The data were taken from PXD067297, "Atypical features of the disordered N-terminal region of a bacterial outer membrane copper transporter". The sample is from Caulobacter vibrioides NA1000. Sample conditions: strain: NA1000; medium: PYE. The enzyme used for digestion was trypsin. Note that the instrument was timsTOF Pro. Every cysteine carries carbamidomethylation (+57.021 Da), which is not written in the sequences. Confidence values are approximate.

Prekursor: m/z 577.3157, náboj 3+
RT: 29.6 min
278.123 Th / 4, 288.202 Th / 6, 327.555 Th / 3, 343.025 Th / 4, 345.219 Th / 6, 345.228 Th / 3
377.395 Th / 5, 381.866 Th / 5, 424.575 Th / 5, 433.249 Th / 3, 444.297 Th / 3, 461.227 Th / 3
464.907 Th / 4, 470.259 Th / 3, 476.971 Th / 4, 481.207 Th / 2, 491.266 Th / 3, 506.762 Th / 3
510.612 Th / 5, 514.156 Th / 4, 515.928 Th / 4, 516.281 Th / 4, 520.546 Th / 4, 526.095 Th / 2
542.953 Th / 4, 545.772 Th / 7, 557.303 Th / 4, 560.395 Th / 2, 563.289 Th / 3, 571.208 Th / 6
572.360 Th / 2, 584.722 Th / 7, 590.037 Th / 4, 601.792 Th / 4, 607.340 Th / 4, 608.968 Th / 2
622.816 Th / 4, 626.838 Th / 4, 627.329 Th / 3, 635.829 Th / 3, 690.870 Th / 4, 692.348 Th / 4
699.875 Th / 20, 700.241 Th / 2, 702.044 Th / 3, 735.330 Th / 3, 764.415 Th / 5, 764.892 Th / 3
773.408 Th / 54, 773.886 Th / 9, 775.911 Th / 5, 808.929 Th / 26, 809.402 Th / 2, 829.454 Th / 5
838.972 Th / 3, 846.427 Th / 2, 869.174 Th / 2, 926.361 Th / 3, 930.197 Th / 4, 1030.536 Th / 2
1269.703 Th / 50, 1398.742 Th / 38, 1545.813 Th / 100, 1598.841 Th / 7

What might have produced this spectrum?
1. IAFEGVRQEQQVGLR (99%)

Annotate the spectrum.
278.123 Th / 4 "?", 288.202 Th / 6 "y2", 327.555 Th / 3 "?", 343.025 Th / 4 "?", 345.219 Th / 6 "?", 345.228 Th / 3 "y3"
377.395 Th / 5 "?", 381.866 Th / 5 "?", 424.575 Th / 5 "?", 433.249 Th / 3 "?", 444.297 Th / 3 "y4", 461.227 Th / 3 "?"
464.907 Th / 4 "?", 470.259 Th / 3 "y8-H2O++", 476.971 Th / 4 "?", 481.207 Th / 2 "?", 491.266 Th / 3 "?", 506.762 Th / 3 "b9-H2O++"
510.612 Th / 5 "?", 514.156 Th / 4 "?", 515.928 Th / 4 "?", 516.281 Th / 4 "?", 520.546 Th / 4 "?", 526.095 Th / 2 "?"
542.953 Th / 4 "?", 545.772 Th / 7 "?", 557.303 Th / 4 "y9++", 560.395 Th / 2 "?", 563.289 Th / 3 "?", 571.208 Th / 6 "?"
572.360 Th / 2 "y5", 584.722 Th / 7 "?", 590.037 Th / 4 "?", 601.792 Th / 4 "?", 607.340 Th / 4 "?", 608.968 Th / 2 "?"
622.816 Th / 4 "?", 626.838 Th / 4 "y11-NH3++", 627.329 Th / 3 "?", 635.829 Th / 3 "?", 690.870 Th / 4 "y12-H2O++", 692.348 Th / 4 "?"
699.875 Th / 20 "y12++", 700.241 Th / 2 "?", 702.044 Th / 3 "?", 735.330 Th / 3 "?", 764.415 Th / 5 "y13-H2O++", 764.892 Th / 3 "y13-NH3++"
773.408 Th / 54 "y13++", 773.886 Th / 9 "?", 775.911 Th / 5 "?", 808.929 Th / 26 "y14++", 809.402 Th / 2 "?", 829.454 Th / 5 "y7"
838.972 Th / 3 "?", 846.427 Th / 2 "?", 869.174 Th / 2 "?", 926.361 Th / 3 "?", 930.197 Th / 4 "?", 1030.536 Th / 2 "b9"
1269.703 Th / 50 "y11", 1398.742 Th / 38 "y12", 1545.813 Th / 100 "y13", 1598.841 Th / 7 "y14-H2O"

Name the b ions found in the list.
b9.

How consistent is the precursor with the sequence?
The computed m/z is 577.3163; the error is therefore -1.1 ppm.

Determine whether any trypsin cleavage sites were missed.
1 skipped, after R7.